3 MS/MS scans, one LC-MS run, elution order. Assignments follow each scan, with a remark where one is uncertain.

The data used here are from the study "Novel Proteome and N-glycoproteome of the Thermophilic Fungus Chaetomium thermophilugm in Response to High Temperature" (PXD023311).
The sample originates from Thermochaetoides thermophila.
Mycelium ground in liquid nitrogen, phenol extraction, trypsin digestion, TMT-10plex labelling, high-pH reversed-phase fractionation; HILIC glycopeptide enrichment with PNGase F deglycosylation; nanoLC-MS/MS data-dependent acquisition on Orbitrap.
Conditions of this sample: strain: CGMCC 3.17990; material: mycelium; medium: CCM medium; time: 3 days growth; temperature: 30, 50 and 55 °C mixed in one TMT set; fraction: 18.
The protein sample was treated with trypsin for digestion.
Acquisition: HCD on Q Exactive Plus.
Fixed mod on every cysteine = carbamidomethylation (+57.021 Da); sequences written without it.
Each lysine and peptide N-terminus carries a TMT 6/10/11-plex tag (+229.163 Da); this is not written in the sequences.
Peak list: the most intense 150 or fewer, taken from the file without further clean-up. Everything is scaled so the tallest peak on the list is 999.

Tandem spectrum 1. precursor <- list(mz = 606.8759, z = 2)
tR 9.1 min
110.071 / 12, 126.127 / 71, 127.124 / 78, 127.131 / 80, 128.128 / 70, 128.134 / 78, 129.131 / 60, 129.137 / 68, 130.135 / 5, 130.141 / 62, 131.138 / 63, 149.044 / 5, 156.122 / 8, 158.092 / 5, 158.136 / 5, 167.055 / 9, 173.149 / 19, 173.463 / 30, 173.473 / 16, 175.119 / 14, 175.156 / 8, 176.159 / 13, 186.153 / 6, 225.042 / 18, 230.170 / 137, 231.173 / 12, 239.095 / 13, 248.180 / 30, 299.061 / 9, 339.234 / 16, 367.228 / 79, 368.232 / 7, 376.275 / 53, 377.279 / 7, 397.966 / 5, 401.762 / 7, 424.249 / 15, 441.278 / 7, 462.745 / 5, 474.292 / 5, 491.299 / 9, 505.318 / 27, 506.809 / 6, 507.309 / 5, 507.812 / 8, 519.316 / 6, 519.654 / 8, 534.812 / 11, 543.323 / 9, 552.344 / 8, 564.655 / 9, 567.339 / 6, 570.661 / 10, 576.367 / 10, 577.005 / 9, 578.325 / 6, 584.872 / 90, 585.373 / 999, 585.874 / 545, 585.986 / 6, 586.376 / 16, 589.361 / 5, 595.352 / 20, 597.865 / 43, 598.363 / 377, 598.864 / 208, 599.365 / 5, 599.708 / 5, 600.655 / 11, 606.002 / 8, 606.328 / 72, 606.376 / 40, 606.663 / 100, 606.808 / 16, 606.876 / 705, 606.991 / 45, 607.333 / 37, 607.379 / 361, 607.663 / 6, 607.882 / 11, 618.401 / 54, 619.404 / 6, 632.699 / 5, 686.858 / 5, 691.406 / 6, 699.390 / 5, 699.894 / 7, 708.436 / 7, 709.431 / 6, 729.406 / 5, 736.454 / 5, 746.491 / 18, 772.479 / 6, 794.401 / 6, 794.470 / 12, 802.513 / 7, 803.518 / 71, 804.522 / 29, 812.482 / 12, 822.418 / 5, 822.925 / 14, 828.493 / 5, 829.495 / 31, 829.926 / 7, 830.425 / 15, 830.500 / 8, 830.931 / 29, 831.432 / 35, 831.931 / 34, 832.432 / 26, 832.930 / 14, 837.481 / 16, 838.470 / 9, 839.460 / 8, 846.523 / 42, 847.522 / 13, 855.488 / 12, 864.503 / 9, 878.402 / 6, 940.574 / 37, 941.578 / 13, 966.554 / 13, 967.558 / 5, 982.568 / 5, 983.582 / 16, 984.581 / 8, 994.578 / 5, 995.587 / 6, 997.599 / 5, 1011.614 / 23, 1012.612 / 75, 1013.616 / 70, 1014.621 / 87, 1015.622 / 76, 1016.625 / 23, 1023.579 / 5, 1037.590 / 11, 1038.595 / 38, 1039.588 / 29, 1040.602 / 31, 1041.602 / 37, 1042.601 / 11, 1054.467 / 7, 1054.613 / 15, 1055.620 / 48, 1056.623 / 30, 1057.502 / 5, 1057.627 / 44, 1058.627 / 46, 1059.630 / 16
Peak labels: nothing assigned
Sequence: no reliable match

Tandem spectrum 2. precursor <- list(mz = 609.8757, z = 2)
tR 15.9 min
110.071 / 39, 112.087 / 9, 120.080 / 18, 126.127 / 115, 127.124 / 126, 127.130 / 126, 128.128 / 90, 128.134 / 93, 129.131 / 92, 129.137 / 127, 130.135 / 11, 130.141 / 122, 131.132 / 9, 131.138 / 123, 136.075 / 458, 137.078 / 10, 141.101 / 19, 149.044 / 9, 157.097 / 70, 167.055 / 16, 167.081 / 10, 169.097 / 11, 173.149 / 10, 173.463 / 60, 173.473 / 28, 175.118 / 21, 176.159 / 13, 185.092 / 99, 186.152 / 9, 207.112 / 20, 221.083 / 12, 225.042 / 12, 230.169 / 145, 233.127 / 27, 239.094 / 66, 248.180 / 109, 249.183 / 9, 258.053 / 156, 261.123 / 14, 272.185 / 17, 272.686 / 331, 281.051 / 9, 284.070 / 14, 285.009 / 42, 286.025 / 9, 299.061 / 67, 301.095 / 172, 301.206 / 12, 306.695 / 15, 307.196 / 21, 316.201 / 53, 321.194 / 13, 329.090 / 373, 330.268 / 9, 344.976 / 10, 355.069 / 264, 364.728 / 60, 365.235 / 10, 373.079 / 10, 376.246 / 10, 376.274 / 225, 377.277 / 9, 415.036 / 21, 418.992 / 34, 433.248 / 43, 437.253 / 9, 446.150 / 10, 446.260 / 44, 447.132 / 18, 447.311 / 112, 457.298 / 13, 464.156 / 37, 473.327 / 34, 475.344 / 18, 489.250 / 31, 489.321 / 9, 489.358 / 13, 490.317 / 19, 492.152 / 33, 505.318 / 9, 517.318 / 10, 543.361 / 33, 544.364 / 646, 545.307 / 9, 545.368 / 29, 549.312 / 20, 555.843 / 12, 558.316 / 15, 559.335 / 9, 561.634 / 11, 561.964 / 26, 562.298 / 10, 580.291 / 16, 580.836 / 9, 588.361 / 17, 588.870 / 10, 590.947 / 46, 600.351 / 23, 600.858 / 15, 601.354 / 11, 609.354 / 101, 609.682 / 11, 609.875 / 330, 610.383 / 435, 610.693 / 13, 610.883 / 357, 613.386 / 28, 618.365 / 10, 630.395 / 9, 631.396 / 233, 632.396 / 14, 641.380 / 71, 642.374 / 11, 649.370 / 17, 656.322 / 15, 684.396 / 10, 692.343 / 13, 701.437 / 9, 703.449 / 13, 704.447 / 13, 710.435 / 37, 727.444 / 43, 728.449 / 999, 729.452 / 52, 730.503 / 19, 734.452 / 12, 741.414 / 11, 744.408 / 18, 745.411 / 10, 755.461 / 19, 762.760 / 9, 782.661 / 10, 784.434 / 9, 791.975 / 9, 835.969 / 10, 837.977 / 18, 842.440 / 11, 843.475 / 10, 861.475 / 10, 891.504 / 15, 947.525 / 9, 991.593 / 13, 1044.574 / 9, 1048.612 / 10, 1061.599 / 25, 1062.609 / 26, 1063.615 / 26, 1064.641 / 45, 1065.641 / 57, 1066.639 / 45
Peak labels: nothing assigned
Sequence: unknown

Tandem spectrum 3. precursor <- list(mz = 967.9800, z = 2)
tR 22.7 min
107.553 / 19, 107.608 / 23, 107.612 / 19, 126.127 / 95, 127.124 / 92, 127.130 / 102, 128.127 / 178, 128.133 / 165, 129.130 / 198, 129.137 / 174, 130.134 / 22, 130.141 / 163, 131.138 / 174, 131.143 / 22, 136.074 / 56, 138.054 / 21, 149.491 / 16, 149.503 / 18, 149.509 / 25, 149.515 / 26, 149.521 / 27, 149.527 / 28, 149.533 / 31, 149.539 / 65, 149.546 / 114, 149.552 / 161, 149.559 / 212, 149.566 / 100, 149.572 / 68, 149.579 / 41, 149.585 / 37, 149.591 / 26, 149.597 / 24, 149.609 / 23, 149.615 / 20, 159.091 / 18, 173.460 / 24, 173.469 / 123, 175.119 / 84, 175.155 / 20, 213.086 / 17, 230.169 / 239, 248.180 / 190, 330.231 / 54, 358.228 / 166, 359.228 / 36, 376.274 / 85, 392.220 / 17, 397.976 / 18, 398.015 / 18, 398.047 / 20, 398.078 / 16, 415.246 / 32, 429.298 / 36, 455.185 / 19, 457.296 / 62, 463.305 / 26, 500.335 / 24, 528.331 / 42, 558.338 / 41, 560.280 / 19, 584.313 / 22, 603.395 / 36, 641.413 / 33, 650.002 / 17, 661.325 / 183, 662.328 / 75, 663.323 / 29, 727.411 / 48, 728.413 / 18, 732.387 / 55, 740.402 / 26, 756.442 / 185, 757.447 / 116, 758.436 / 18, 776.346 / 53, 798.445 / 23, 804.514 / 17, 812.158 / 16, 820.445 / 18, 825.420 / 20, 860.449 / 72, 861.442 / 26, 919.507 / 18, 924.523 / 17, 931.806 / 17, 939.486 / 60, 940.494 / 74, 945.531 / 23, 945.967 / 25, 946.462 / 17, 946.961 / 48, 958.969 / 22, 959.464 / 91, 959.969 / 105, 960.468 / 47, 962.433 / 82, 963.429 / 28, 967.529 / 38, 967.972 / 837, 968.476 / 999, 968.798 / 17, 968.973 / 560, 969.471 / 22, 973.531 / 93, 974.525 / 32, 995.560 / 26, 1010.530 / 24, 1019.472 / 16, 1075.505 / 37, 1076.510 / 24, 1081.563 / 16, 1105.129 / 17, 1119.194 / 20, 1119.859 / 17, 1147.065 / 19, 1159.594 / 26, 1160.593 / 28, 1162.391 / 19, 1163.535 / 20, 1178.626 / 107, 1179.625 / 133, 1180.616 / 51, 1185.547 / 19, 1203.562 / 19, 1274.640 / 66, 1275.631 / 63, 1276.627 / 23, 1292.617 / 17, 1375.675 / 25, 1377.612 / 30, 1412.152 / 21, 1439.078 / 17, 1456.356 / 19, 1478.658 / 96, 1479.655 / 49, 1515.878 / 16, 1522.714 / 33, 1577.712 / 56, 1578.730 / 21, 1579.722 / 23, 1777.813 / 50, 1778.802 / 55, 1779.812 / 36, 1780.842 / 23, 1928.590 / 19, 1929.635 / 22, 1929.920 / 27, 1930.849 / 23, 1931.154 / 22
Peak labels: nothing assigned
Sequence: no reliable match